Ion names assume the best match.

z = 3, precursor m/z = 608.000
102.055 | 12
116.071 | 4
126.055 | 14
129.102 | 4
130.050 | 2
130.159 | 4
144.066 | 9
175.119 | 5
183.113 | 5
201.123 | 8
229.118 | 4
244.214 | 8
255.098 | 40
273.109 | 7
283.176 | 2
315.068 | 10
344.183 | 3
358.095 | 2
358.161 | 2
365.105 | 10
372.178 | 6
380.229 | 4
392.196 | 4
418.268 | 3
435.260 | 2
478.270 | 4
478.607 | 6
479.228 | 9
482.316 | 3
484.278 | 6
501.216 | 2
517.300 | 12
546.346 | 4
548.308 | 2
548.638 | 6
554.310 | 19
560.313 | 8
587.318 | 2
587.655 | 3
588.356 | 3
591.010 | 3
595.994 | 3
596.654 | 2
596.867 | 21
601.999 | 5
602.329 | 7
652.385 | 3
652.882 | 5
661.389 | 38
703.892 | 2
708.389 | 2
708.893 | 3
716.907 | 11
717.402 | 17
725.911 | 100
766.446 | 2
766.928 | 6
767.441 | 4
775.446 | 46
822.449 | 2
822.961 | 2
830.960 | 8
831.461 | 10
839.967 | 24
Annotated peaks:
| m/z | ion |
|---|---|
| 175.12 | y1 |
| 418.27 | y6^2 |
| 482.32 | y7^2 |
| 546.35 | y8^2 |
| 596.87 | y9^2 |
| 661.39 | y10^2 |
| 725.91 | y11^2 |
| 484.28 | y11^3 |
| 775.45 | y12^2 |
| 517.30 | y12^3 |
| 839.97 | y13^2 |
| 560.31 | y13^3 |
| 144.07 | b1 |
| 273.11 | b2 |
| 372.18 | b3 |
| 501.22 | b4 |
| 588.36 | y9-NH3^2 |
| 652.39 | y10-H2O^2 |
| 652.88 | y10-NH3^2 |
| 716.91 | y11-H2O^2 |
| 717.40 | y11-NH3^2 |
| 766.45 | y12-H2O^2 |
| 766.93 | y12-NH3^2 |
| 830.96 | y13-H2O^2 |
| 831.46 | y13-NH3^2 |
| 255.10 | b2-H2O |
| 116.07 | a1 |
| 344.18 | a3 |
| 602.00 | parent-H2O^3 |
| 602.33 | parent-NH3^3 |
| 201.12 | internal-EV-CO |
| 229.12 | internal-EV |
| 358.16 | internal-EVE |
| 102.06 | imm(E) |
Peptide call: (+42.01)-TEVEETQKKKRTFR
Conf.: 99%
Molecular formula: C78H132N24O26
Theoretical neutral mass: 1820.9745 Da
Matched intensity: 75%
Backbone bonds with an ion: 9 of 13
Observed mass: 1820.978 Da
Residues whose order the peaks leave open: K9-F13

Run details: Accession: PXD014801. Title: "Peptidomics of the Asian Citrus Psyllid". The sample comes from Diaphorina citri. The study develops methods to extract endogenous peptides from the Asian citrus psyllid, the insect vector of the bacteria causing Huanglongbing, and describes its native peptidome with a focus on candidate neuropeptides. Phenol, chloroform/methanol and TCA/acetone extraction methods were compared. The analysis was done without digesting the sample with a protease. Spectrometer: Orbitrap Fusion Lumos.